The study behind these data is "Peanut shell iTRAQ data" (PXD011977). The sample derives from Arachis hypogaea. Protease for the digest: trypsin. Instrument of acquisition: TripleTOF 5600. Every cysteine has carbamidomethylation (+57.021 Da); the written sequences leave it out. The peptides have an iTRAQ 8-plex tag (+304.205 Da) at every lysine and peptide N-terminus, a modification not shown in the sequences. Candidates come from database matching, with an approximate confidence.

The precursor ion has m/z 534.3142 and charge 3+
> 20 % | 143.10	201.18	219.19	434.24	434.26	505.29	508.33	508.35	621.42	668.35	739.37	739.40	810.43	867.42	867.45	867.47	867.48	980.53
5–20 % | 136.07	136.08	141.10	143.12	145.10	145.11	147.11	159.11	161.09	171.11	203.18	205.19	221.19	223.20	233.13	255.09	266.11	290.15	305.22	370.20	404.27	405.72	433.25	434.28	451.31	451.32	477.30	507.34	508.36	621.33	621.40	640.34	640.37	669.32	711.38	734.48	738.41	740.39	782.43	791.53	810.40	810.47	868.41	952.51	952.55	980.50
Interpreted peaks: 451.32 = y1 +K | 508.35 = y2 +G | 621.42 = y3 +L | 791.53 = y5 +GL | 434.26 = b1 +E | 505.29 = b2 +A | 668.35 = b3 +Y | 739.40 = b4 +A | 810.43 = b5 +A | 867.45 = b6 +G | 980.53 = b7 +L | 434.28 = y1-NH3 | 477.30 = a2 | 640.37 = a3 | 782.43 = a5 | 143.12 = internal GL-CO | 171.11 = internal GL | 136.07 = imm Y
Assignment: EAYAAGLLGK
Estimated probability: 99%
Next best: none close
Modifications: only the fixed ones
Chemical formula: C59[13C]14H121N17[15N]2O20
Theoretical neutral mass: 1599.9446 Da
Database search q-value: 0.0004
Organism: Arachis hypogaea
Order taken from the database: none